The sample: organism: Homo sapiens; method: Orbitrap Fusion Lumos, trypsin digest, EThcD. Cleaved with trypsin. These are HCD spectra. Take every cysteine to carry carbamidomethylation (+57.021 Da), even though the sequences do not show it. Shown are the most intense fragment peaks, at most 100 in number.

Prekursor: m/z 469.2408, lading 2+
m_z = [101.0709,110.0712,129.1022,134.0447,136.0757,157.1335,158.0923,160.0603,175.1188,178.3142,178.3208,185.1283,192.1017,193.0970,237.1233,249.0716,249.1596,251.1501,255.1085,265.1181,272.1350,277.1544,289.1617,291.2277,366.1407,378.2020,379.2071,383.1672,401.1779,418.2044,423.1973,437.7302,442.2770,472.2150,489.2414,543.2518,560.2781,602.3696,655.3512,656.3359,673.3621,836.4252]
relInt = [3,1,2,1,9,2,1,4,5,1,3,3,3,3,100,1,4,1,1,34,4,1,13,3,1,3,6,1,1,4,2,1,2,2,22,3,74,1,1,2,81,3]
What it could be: {"TYIAAENR": "99%"}
Molecular formula: C40H64N12O14
Monoisotopic mass: 936.4665 Da
Share of listed intensity explained: 90%
Bonds covered: 7 of 7
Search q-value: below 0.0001
Stretches of unproven order: none
Interpreted peaks:
- 175.1188: y1
- 289.1617: y2
- 418.2044: y3
- 489.2414: y4
- 560.2781: y5
- 673.3621: y6
- 836.4252: y7
- 265.1181: b2
- 378.2020: b3
- 158.0923: y1-NH3
- 272.1350: y2-NH3
- 401.1779: y3-NH3
- 472.2150: y4-NH3
- 543.2518: y5-NH3
- 655.3512: y6-H2O
- 656.3359: y6-NH3
- 237.1233: a2
- 157.1335: IA-CO internal
- 185.1283: IA internal
- 249.1596: YI-CO internal
- 277.1544: YI internal
- 136.0757: Imm-Y